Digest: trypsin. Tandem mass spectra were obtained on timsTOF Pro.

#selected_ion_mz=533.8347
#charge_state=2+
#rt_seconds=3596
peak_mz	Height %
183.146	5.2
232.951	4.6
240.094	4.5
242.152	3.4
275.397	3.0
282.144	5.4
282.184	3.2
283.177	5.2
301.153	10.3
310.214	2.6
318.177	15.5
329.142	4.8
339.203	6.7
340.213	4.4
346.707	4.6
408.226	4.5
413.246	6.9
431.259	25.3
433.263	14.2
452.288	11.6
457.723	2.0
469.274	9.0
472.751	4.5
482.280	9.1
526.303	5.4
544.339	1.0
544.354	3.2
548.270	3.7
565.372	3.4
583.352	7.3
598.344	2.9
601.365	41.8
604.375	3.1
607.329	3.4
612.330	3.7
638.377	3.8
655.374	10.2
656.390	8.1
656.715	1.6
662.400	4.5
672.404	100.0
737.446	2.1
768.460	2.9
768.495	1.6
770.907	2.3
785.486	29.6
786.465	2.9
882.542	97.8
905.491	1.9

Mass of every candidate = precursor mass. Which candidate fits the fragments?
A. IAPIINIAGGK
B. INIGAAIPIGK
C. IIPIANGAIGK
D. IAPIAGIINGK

Option: D; peptide: IAPIAGIINGK. Matched ions (b and y): 4 for A, 1 for B, 0 for C and 8 for D.

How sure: 0.99
Assignments: internal-IAG at 242.152, b3 at 282.184, y3-17 at 301.153, y3 at 318.177, internal-PIAG at 339.203, y4 at 431.259, y9-17^2 at 433.263, internal-PIAGI at 452.288, y5 at 544.339, internal-PIAGII at 565.372, y6 at 601.365, y7-17 at 655.374, y7 at 672.404, y8-17 at 768.460, y8 at 785.486, y9 at 882.542